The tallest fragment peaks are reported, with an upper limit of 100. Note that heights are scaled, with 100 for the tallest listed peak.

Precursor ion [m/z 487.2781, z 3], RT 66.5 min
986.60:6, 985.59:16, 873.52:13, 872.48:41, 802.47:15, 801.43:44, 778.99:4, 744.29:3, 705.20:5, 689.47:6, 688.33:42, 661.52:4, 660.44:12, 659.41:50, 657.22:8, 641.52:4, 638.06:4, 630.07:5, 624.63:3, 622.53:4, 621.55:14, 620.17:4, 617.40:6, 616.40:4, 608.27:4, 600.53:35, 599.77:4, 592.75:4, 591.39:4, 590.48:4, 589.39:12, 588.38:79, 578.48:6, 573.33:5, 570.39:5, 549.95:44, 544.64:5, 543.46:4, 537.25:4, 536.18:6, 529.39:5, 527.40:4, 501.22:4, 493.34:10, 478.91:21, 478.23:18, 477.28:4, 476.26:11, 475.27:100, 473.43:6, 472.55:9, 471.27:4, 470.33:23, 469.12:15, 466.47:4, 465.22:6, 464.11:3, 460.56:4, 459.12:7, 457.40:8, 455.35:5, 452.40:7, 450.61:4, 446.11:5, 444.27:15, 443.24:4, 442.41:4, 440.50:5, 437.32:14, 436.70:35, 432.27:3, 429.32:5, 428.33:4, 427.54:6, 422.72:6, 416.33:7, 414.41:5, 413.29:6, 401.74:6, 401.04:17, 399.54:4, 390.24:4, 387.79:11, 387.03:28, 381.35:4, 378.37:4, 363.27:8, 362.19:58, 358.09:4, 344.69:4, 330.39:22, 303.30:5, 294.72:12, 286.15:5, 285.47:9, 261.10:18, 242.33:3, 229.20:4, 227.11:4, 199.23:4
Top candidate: KAMLEDLAILTGGK (50%) or KAMLEDIAILTGGK (50%)
Neutral mass: 1458.812 Da
Matched peaks, assuming the first:
475.27: y5+
588.38: y6+
362.19: y4+
659.41: y7+
549.95: b10++
801.43: b7+
688.33: b6+
872.48: b8+
436.70: b8++
600.53: b11++
387.03: y8++
330.39: y7++
261.10: y3+
401.04: b7++
985.59: b9+
802.47: b7+ isotope
444.27: b4+ or y9++
873.52: b8+ isotope
294.72: y6++
660.44: y7+ isotope
589.39: y6+ isotope
476.26: y5+ isotope
493.34: b9++
657.22: b13++ or y13-H2O++
363.27: y4+ isotope
986.60: b9+ isotope
689.47: b6+ isotope
573.33: b5+
570.39: y6-H2O+

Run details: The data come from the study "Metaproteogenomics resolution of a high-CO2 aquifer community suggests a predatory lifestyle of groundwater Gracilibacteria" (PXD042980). The digesting enzyme was trypsin. How were the spectra acquired? On LTQ Orbitrap Elite, using CID. Fragment m/z values are accurate only to about 0.5.